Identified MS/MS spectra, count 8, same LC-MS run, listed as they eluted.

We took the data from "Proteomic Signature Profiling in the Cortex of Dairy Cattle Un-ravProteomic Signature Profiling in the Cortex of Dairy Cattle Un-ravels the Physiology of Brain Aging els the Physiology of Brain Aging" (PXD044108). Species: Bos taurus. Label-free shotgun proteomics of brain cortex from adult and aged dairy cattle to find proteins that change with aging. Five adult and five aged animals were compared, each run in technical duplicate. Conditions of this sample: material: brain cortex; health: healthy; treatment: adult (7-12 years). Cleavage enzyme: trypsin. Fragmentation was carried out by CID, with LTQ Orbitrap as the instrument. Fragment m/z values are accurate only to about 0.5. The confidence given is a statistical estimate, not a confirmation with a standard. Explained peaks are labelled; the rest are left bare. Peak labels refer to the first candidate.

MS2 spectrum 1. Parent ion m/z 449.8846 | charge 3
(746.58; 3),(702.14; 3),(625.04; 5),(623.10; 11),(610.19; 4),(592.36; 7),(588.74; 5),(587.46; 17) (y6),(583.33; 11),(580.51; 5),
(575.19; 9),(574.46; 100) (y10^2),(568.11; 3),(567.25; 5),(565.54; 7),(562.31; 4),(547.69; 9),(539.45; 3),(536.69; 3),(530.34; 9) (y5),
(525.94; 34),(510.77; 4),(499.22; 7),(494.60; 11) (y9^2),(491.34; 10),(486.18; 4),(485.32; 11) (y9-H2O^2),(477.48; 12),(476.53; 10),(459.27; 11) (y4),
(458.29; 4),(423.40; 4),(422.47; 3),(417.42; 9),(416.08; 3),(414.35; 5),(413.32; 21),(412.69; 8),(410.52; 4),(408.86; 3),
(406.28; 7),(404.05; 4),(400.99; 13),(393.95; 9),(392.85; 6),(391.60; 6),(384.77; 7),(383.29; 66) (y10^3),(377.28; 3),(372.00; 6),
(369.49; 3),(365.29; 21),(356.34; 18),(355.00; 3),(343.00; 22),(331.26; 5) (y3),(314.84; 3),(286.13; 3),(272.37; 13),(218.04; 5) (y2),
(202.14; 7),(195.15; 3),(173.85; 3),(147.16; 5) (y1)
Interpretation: EAC(+57.02)REDGAQIAK
How sure: confident, 99%

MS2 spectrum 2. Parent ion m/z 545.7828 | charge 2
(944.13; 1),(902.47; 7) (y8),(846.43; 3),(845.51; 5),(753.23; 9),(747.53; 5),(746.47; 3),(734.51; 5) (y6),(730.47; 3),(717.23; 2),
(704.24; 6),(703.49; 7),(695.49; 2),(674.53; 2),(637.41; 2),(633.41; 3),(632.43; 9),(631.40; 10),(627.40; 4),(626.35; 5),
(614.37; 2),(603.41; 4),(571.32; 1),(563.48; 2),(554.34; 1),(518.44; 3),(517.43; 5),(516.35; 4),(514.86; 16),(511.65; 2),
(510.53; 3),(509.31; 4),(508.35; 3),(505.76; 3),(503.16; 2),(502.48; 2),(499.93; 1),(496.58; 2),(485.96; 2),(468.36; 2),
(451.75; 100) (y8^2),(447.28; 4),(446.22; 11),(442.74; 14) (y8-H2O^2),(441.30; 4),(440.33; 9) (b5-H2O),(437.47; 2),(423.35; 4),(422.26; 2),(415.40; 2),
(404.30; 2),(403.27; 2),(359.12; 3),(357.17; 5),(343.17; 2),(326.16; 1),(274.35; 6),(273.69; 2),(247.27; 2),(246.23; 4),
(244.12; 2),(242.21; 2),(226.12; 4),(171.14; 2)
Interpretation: TSPATMQVQK
How sure: confident, 98%

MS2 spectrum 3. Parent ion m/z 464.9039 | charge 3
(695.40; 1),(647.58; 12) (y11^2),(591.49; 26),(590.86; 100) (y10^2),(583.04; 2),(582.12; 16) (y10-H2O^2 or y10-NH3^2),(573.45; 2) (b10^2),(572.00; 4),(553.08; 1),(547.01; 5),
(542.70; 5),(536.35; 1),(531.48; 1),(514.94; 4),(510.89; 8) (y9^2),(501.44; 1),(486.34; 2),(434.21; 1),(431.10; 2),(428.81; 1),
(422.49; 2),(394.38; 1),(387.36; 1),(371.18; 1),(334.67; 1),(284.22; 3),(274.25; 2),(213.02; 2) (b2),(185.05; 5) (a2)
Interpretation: VIC(+57.02)TSHNLYGTK
How sure: probable, 90%

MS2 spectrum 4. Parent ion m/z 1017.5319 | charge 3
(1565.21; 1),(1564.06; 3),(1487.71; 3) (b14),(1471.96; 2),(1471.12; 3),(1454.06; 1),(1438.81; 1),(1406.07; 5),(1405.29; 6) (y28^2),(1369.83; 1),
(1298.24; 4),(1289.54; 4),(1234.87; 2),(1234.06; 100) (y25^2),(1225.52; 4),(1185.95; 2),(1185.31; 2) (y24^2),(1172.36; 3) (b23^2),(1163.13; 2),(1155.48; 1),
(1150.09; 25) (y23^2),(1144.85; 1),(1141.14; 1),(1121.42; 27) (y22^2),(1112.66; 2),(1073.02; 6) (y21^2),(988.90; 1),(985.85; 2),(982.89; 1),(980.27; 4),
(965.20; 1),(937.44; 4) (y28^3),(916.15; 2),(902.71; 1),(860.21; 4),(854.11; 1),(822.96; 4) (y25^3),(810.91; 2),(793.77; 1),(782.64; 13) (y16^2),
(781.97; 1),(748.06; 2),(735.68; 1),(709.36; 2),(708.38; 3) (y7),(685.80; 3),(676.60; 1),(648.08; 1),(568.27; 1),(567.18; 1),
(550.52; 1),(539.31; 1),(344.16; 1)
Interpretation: QISQQPAGPPAQQRPPPQGGPPQPGPGPQR
How sure: probable, 90%

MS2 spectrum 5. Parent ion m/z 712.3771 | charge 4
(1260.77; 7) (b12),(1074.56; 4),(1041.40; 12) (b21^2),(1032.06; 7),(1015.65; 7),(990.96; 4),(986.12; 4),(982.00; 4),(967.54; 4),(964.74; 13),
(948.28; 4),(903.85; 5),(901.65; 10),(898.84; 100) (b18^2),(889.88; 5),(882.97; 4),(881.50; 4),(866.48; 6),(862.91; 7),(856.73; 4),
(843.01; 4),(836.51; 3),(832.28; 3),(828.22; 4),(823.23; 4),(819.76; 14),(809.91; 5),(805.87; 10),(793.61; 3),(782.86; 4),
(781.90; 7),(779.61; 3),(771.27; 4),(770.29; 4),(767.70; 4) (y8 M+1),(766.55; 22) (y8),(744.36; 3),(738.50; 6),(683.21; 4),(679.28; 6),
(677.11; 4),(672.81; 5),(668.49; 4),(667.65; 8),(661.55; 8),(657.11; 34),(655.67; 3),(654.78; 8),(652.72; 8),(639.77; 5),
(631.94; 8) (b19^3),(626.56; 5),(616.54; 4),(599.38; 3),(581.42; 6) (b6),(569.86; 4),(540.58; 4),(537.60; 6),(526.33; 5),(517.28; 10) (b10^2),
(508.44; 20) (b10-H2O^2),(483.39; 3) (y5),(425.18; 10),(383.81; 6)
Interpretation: ADPALLNNHSNLKPAPAAPSTPDAAPAPK
How sure: probable, 90%

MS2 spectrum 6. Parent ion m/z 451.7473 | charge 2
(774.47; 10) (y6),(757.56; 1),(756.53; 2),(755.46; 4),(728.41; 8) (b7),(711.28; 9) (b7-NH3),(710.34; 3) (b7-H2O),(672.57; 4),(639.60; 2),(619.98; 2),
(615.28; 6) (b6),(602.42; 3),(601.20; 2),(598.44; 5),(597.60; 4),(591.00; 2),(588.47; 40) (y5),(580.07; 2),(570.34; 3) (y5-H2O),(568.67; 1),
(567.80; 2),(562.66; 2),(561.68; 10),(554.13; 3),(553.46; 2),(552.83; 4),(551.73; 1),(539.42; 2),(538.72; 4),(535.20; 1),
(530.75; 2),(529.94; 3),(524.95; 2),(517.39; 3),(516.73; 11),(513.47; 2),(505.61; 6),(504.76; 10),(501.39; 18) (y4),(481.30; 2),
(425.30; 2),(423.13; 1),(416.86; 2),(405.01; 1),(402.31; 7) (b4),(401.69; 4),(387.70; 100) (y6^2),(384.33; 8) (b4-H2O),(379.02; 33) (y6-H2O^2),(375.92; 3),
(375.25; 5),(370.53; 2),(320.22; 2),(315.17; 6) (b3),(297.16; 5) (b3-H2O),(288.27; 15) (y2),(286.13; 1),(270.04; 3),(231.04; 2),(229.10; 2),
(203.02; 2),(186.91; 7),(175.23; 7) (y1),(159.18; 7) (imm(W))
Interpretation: GAWSNVLR
How sure: probable, 90%
Could also be: WTVNNLR [unlikely, 5%]

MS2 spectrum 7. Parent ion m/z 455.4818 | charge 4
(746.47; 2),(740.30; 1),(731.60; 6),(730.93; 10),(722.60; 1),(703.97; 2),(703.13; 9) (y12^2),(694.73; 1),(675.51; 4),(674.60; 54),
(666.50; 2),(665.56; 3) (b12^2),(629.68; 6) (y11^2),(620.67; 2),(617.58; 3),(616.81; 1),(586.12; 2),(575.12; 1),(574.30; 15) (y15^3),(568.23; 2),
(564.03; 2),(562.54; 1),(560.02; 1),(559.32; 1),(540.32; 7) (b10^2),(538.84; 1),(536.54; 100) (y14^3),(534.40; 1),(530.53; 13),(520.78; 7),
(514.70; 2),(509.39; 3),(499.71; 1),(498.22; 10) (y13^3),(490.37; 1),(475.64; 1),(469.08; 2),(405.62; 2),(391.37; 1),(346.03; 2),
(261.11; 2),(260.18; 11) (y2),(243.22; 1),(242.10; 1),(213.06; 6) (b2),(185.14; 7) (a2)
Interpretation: VLDSFSNGMKHLDDLK
How sure: confident, 99%

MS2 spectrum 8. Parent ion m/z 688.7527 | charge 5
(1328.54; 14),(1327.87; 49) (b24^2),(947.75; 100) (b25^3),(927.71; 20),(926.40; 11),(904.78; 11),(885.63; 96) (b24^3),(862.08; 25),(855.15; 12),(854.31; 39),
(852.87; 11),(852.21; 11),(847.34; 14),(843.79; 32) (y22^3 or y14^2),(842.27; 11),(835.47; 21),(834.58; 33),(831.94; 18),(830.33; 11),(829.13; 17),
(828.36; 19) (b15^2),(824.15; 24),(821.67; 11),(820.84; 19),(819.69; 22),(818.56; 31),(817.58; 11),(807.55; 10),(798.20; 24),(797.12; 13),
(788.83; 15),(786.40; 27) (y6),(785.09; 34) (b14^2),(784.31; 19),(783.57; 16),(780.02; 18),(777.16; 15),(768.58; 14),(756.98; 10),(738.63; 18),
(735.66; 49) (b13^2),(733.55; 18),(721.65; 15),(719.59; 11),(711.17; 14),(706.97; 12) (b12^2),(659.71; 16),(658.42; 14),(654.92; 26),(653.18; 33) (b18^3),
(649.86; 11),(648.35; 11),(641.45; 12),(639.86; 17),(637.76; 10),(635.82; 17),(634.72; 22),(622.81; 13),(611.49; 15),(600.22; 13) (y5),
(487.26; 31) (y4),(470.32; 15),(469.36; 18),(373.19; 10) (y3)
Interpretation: AAEFHKLNC(+57.02)EVLGVSVDSQFTHLAWINTPR
How sure: probable, 90%